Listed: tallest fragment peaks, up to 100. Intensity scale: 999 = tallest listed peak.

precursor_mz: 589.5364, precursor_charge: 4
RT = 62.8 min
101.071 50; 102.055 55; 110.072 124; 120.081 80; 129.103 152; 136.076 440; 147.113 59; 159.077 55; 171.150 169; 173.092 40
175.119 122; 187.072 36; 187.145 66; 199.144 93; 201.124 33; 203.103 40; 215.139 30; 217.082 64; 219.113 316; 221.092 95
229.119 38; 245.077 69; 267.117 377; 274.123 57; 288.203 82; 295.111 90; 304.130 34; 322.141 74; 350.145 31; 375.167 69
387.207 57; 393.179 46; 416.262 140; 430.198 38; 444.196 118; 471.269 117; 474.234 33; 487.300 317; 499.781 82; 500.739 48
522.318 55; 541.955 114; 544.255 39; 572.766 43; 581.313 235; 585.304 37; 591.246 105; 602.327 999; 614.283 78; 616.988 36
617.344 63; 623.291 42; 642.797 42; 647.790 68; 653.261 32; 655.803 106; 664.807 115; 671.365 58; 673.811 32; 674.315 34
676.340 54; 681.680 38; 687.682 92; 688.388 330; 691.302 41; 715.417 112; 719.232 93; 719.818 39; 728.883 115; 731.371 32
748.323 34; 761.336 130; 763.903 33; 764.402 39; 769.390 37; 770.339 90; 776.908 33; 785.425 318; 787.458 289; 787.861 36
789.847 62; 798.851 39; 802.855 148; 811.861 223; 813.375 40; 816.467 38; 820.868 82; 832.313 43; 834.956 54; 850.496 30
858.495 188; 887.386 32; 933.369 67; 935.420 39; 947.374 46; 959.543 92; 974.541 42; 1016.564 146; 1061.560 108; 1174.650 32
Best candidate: YMPN[Deamidated]HAMTPHISGTTIDAQLR
Conf.: probable, 85%
Runners-up: another sequence or form [outside chance, 15%]
Mods: deamidation on N4 | Intensity explained: 45% | Bonds covered: 15 of 20 | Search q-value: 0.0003 | Residues the ladder does not order: P3-N4, H5-T8, P9-H10
Peak assignments:
mz,ion
101.07,imm Q
110.07,imm H
136.08,imm Y
159.08,internal GT
175.12,y(1)
187.07,internal DA
187.15,internal TI-CO
201.12,internal IS
203.10,internal TT
215.14,internal TI
229.12,internal ID
267.12,a(2)
288.20,y(2)
295.11,b(2)
350.15,internal PN[Deamidated]H
416.26,y(3)
487.30,y(4)
585.30,y(5)-NH3
591.25,b(10)++
602.33,y(5)
616.99,y(17)+++
647.79,b(11)++
687.68,y(19)+++
691.30,b(12)++
715.42,y(6)
719.82,b(13)++
731.37,y(20)+++
761.34,b(14)-H2O++
770.34,b(14)++
811.86,b(15)-H2O++
816.47,y(7)
820.87,b(15)++
947.37,b(8)
974.54,y(9)
1061.56,y(10)
1174.65,y(11)

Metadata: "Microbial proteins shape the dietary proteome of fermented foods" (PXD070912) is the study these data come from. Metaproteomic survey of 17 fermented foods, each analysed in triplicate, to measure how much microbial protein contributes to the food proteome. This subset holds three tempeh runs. The sample: material: tempeh; extract: SDS lysate, S-Trap tryptic peptides. Protease: trypsin. Instrument used: Orbitrap Exploris 480. Fragmentation used: HCD.